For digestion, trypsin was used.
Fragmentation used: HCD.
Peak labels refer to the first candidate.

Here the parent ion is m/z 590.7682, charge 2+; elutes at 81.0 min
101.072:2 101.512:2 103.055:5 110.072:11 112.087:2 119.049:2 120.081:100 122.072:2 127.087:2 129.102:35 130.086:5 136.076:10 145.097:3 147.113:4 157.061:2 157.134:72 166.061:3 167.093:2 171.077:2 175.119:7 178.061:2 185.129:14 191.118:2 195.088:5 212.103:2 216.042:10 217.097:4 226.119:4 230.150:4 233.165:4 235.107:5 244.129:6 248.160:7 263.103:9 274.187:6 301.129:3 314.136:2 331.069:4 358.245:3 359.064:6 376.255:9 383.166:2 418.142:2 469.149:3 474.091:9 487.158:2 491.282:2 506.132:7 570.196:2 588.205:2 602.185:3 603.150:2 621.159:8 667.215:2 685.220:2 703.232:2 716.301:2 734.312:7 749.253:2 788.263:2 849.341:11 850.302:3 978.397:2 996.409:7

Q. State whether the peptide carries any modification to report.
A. Yep: phosphorylation on Y5.

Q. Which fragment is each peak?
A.
y1+: 147.113
y2+: 248.160
y3+: 376.255
y4+: 491.282
y5+: 734.312
y6+: 849.341
y7+: 996.409
b2+: 185.129
y1-H2O+: 129.102
y1-NH3+: 130.086
y2-H2O+: 230.150
y3-H2O+: 358.245
y5-H2O+: 716.301
y7-H2O+: 978.397
a2+: 157.134
internal FD-CO: 235.107
internal DK: 244.129
internal FD: 263.103
internal DY(+79.97)-CO: 331.069
internal DY(+79.97): 359.064
internal DY(+79.97)D: 474.091
internal Y(+79.97)DK: 487.158
internal FDY(+79.97): 506.132
internal Y(+79.97)DKT: 588.205
internal DY(+79.97)DK: 602.185
internal FDY(+79.97)D: 621.159
imm(F): 120.081
imm(Y): 136.076
imm(Y(ph)): 216.042

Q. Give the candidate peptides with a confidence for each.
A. ALFDY(+79.97)DKTK
Confidence: confident, 99%

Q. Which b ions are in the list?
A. b2.

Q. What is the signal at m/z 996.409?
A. The annotation at m/z 996.409 is y7+, which stands for the last 7 residues (FDYDKTK), charge 1+.